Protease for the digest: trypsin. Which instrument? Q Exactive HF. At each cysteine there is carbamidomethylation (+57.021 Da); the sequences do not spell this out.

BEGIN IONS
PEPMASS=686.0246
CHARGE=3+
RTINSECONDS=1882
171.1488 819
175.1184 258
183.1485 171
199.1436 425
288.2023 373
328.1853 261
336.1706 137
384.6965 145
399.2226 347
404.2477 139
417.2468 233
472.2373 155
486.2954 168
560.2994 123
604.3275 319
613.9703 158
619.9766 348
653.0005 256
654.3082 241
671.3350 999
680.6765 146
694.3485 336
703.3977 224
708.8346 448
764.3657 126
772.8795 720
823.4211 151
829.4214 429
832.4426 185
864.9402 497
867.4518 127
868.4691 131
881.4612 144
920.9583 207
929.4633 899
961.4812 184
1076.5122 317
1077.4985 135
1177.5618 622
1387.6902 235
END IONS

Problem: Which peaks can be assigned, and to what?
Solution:
y1	175.1184
y2	288.2023
y3	417.2468
y11^2+	708.8346
y12^2+	772.8795
y13^2+	829.4214
y14^2+	864.9402
y15^2+	929.4633
y15^3+	619.9766
y16^3+	653.0005
b2	199.1436
b3	328.1853
b4	399.2226
y12-NH3^2+	764.3657
a2	171.1488

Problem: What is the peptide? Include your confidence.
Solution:
1) VVEAIKTNFNDRHDEIR (prob. 99%)
Probable second peptide in the scan: KIDDAQPLTDEEVAEKEK, 3+, precursor 686.68. Ions: y3 404.2477, b4 472.2373, y5 604.3275, b6 671.3350, y6 703.3977, y7 832.4426, y8 961.4812, y9 1076.5122, y10 1177.5618, y12 1387.6902